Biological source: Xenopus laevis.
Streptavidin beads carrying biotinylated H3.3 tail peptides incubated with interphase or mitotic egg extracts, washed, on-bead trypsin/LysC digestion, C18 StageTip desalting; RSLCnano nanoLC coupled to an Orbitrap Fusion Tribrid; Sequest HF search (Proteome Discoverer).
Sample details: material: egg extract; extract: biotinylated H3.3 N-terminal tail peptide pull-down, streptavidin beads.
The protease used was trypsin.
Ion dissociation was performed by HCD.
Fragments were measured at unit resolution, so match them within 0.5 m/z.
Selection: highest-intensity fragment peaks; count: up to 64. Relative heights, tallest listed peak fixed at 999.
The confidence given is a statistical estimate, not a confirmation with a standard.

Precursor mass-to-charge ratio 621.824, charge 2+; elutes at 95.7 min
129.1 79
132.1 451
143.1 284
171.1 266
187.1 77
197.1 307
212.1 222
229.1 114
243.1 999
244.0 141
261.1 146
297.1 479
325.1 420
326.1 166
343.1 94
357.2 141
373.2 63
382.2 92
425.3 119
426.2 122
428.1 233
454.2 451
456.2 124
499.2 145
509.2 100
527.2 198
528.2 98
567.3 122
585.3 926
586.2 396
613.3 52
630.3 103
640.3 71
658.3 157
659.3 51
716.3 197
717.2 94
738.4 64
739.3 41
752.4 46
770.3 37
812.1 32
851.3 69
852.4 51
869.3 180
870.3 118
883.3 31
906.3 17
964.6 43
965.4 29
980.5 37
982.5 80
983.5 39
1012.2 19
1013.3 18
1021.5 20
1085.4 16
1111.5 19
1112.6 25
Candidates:
1. GLAGEVMPGGIEL	99%
Modifications: none
Elemental formula: C54H91N13O18S
Monoisotopic mass: 1241.6326 Da
Share of listed intensity explained: 60%
Order not shown by the fragments: G1-L2, A3-E5, P8-G10
Labelled peaks: y1 132.1; y2 261.1; y6 585.3; y7 716.3; b2 171.1; b5 428.1; b6 527.2; b7 658.3; b10 869.3; b11 982.5; b12 1111.5; y2-H2O 243.1; y3-NH3 357.2; y6-H2O 567.3; b6-H2O 509.2; b7-H2O 640.3; b8-NH3 738.4; b10-H2O 851.3; a2 143.1; a6 499.2; a7 630.3; y6 isotope 586.2; b7 isotope 659.3; y7 isotope 717.2; b10 isotope 870.3